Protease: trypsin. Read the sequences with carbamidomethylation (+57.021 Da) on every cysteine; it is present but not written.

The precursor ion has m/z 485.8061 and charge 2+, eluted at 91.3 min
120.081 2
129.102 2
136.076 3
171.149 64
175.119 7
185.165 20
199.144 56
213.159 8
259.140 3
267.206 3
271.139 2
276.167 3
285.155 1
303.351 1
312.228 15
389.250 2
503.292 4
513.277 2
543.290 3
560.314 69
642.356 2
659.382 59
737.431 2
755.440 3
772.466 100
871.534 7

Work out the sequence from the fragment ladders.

The precursor at m/z 485.8061, charge 2+, has a neutral mass of 969.598 Da.

y series (read from the C-terminus; start 19.018, water plus a proton):
y1 175.119: +156.101 = R
y2 276.167: +101.048 = T
y3 389.250: +113.083 = L/I
y4 503.292: +114.042 = N
y5 560.314: +57.022 = G
y6 659.382: +99.068 = V
y7 772.466: +113.084 = L/I
y8 871.534: +99.068 = V
MH+ exceeds the last y ion by 99.07, corresponding to V

b series | from N-terminus | start H+ (1.007):
b2 199.144: +198.137 = tentatively V + V
b3 312.228: +113.084 = L/I

The matched peptide reads VVLVGNLTR and has a calculated mass of 969.597 Da. Telling L from I takes more than these masses.

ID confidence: 0.99
Peaks accounted for: 171.149 is a(2) | 175.119 is y(1) | 185.165 is VL-CO internal | 199.144 is b(2) | 213.159 is VL internal | 259.140 is y(2)-NH3 | 271.139 is VGN internal | 276.167 is y(2) | 285.155 is GNL internal | 312.228 is b(3) | 389.250 is y(3) | 503.292 is y(4) | 543.290 is y(5)-NH3 | 560.314 is y(5) | 642.356 is y(6)-NH3 | 659.382 is y(6) | 755.440 is y(7)-NH3 | 772.466 is y(7) | 871.534 is y(8)